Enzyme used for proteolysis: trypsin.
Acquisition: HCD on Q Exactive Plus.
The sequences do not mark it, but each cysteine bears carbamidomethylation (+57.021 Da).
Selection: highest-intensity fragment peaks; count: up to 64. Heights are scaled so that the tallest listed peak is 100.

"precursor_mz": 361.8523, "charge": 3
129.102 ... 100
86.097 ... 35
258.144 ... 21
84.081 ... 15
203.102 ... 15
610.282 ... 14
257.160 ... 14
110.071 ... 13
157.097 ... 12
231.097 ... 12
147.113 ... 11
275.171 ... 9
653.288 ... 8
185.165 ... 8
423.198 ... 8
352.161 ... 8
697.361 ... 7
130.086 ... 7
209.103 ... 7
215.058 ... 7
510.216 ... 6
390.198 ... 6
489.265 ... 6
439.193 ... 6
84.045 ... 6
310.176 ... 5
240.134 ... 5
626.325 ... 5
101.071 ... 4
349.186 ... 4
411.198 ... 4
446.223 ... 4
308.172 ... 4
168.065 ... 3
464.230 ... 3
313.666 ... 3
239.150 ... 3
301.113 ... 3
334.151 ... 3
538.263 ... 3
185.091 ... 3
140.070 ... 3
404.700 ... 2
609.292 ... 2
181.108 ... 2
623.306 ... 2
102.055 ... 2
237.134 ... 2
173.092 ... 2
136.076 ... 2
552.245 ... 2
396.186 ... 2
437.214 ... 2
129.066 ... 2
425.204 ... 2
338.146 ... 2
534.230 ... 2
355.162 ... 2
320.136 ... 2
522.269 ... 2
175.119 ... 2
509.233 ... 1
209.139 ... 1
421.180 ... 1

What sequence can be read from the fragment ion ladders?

The uncharged mass of the precursor at m/z 361.8523 (3+) is 1082.535 Da.

The y series goes from the C-terminus, and its starting value is water plus a proton (19.018):
y1 147.113: +128.095 = K
y2 275.171: +128.058 = Q
y3 390.198: +115.027 = D
y4 489.265: +99.067 = V
y5 626.325: +137.060 = H
y6 697.361: +71.036 = A
The gap from the last y ion to the whole peptide (MH+) is 386.18, which corresponds to a gap, left open

b series (read from the N-terminus; start 1.007, a proton):
b ion 157.097: +156.090 = a gap that could be R, or G + V
b ion 258.144: +101.047 = T

b 258.144 plus y 697.361 differs from the neutral mass plus two protons by 129.04 = E

Result: [gap 156.090]TEAHVDQK, incomplete where a mass is shown.

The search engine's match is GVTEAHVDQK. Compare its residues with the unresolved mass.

GV accounts for the 156.090 gap (calc. 156.090).
The peptide's calculated mass is 1082.536 Da.

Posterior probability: 99%
Labelled peaks:
m/z 84.045: Imm-E-H2O
m/z 84.081: Imm-K-NH3
m/z 101.071: Imm-Q
m/z 102.055: Imm-E
m/z 110.071: Imm-H
m/z 129.102: a2
m/z 130.086: y1-NH3
m/z 147.113: y1
m/z 157.097: b2
m/z 181.108: int AH-CO
m/z 203.102: int TE-CO
m/z 209.103: int AH
m/z 209.139: int HV-CO
m/z 231.097: int TE
m/z 237.134: int HV
m/z 240.134: b3-H2O
m/z 257.160: y2-H2O
m/z 258.144: b3
m/z 275.171: y2
m/z 308.172: int AHV
m/z 313.666: y5++
m/z 320.136: int EAH-H2O
m/z 338.146: int EAH
m/z 349.186: y6++
m/z 352.161: int HVD
m/z 390.198: y3
m/z 396.186: b8-H2O++
m/z 404.700: y7-H2O++
m/z 423.198: int AHVD
m/z 437.214: int EAHV
m/z 439.193: int TEAH
m/z 464.230: y8++
m/z 489.265: y4
m/z 609.292: y5-NH3
m/z 626.325: y5
m/z 697.361: y6